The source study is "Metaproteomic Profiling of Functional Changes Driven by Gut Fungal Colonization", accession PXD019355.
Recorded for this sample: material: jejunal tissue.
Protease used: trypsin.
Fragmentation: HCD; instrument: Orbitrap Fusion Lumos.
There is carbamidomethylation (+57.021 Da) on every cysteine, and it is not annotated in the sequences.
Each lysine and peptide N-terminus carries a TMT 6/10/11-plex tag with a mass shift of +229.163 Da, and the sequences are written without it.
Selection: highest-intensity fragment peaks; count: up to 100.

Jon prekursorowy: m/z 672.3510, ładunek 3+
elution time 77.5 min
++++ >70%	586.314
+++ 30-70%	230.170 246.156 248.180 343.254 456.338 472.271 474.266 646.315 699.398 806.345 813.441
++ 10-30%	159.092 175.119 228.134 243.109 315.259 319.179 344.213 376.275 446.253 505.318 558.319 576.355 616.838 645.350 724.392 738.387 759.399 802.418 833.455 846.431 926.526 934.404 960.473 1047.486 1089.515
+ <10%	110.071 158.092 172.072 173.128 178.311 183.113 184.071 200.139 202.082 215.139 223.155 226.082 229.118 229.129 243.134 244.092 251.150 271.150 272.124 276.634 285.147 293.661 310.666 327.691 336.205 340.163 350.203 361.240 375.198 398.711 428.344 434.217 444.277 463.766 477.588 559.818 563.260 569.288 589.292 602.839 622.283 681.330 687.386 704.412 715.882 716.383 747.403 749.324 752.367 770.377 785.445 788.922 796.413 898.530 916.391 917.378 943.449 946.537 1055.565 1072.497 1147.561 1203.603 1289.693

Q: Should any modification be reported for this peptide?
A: No, nothing to report.

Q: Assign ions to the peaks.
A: 175.119: y1, 246.156: y2, 375.198: y3, 474.266: y4, 589.292: y5, 646.315: y6, 759.399: y7, 846.431: y8, 960.473: y9, 1089.515: y10, 344.213: b1, 472.271: b2, 586.314: b3, 699.398: b4, 813.441: b5, 926.526: b6, 1055.565: b7, 158.092: y1-17, 229.129: y2-17, 943.449: y9-17, 1072.497: y10-17, 569.288: b3-17, 796.413: b5-17, 444.277: a2, 558.319: a3, 785.445: a5, 898.530: a6, 184.071: internal NS-18, 200.139: internal NI-28, 202.082: internal NS, 215.139: internal LE-28, 226.082: internal EN-18, 228.134: internal NI, 229.118: internal VE, 243.109: internal QN, 243.134: internal LE, 244.092: internal EN, 272.124: internal GDV, 230.170: cleaved tag

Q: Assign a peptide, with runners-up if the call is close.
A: NQNINLENSLGDVEAR
Confidence: 99%

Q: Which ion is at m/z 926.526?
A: m/z 926.526 = b6; the first 6 residues (NQNINL), charge 1+.

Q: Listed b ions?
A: b1, b2, b3, b4, b5, b6 and b7.

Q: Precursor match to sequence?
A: The calculated value is m/z 672.3500, and the resulting error is +1.5 ppm.